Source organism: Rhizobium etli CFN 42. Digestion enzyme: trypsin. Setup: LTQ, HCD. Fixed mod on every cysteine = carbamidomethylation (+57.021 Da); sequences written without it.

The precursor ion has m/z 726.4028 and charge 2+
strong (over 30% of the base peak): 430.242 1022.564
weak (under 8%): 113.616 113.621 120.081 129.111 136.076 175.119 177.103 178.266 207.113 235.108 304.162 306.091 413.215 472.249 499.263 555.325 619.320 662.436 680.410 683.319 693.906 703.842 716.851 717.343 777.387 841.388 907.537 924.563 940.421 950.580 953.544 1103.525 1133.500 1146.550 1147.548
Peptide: INDRPVLVDPGTR
Probability correct: 90%
Mods: none
Mass error: +1.3 ppm
Cleavages seen: 5 of 12
From protein: Hypothetical conserved protein (RHE_CH03012, Q2K5V7)
Observed mass: 1450.791 Da
Order taken from the database: I1-D3, P5-V8, P10-T12
Fragment matches: y(1) (175.119), y(4) (430.242), y(9) (953.544), y(10)++ (555.325), b(4) (499.263), b(8) (907.537), b(9) (1022.564), y(4)-NH3 (413.215)